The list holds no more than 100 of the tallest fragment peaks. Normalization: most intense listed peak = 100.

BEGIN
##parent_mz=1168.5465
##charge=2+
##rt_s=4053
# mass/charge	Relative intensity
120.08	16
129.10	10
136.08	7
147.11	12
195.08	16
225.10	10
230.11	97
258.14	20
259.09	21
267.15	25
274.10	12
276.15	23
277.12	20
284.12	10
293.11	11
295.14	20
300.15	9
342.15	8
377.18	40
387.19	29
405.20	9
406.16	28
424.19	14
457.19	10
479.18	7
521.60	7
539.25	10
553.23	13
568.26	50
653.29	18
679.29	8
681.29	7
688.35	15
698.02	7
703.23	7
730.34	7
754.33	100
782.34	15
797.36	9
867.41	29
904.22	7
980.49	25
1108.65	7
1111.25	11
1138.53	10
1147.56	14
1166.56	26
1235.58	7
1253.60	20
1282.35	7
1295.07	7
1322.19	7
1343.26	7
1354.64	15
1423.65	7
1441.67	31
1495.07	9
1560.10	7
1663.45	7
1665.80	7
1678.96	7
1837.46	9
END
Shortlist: {"TQFFEEISTSGELIGEYEEK": 0.99}
Theoretical neutral mass: 2335.0744 Da | Precursor mass error: +1.8 ppm | Cleavages seen: 15 of 19 | Taxon: Homo sapiens | Precursor neutral mass: 2335.078 Da | Residues whose order the peaks leave open: T1-Q2, F4-E5, G11-E12, G15-E16
Peak assignments: [(147.11, "y1 +K"), (276.15, "y2 +E"), (405.20, "y3 +E"), (568.26, "y4 +Y"), (754.33, "y6 +GE"), (867.41, "y7 +I"), (980.49, "y8 +L"), (1166.56, "y10 +GE"), (1253.60, "y11 +S"), (1354.64, "y12 +T"), (1441.67, "y13 +S"), (230.11, "b2 +TQ"), (377.18, "b3 +F"), (653.29, "b5 +FE"), (782.34, "b6 +E"), (129.10, "y1-H2O"), (258.14, "y2-H2O"), (387.19, "y3-H2O"), (679.29, "y5-H2O"), (1235.58, "y11-H2O"), (1423.65, "y13-H2O"), (1665.80, "y15-H2O"), (259.09, "int. EE"), (267.15, "int. FF-CO"), (274.10, "int. SGE"), (277.12, "int. FE"), (293.11, "int. EY"), (295.14, "int. FF"), (300.15, "int. GEL"), (406.16, "int. FEE"), (424.19, "int. FFE"), (479.18, "int. GEYE"), (553.23, "int. FFEE"), (120.08, "F immonium"), (136.08, "Y immonium")]

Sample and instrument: The sample was sourced from Homo sapiens. The sample: clinical group: histologically normal; time: fetal; material: ovary; extract: basic reversed-phase peptide fractionation; method: basic reversed-phase fractionation, LTQ Orbitrap Elite; fraction: 06. Digestion enzyme: trypsin. The fragmentation method was HCD.